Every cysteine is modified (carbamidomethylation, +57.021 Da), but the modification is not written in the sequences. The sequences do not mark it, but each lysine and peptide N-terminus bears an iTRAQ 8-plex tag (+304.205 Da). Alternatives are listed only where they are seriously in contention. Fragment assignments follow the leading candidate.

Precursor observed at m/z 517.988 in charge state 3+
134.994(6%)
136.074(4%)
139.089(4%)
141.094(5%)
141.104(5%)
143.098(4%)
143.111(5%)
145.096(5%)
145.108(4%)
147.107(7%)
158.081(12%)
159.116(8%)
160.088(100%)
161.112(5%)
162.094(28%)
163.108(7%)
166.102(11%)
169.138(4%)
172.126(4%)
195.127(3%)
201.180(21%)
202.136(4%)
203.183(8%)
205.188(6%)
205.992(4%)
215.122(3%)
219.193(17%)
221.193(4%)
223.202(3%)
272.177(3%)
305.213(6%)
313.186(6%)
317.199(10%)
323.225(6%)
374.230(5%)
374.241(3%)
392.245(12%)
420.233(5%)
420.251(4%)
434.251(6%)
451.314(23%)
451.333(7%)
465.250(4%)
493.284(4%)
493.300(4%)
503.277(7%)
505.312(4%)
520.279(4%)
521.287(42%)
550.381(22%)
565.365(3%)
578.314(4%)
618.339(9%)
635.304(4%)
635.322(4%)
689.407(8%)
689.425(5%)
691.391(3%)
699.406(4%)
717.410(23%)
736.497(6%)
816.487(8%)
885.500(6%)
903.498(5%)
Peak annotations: y1 = 451.314, y2 = 550.381, y4 = 736.497, b1 = 392.245, b2 = 521.287, b3 = 618.339, b4 = 717.410, b5 = 816.487, b6 = 903.498, b2-H2O = 503.277, b4-H2O = 699.406, b6-H2O = 885.500, a2 = 493.300, tag ion = 305.213
Sequence: SEPVVSVVK
Estimated confidence: near certain
Could also be: none found
Mods: only the fixed ones; Intensity explained: 30%; Backbone bonds with an ion: 8 of 8; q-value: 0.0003; Source protein: Cytoskeleton-associated protein 2 (Ckap2, Q3V1H1); Protein positions: 290-298; Neutral mass: 1550.942 Da

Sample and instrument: The material is from Mus musculus. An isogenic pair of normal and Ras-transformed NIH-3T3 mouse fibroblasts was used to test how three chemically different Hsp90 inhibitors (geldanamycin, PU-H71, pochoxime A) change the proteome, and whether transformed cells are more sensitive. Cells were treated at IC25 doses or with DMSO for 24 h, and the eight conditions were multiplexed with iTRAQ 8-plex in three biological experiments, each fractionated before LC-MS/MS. Experimental condition: material: cultured fibroblast cells; time: 24 h treatment; medium: DMEM with 10% fetal bovine serum; mixed in run: normal NIH-3T3 and Ras-transformed NIH-3T3 cells treated with vehicle (DMSO), geldanamycin, PU-H71 or pochoxime A. Proteolysis: trypsin. Acquired on TripleTOF 5600.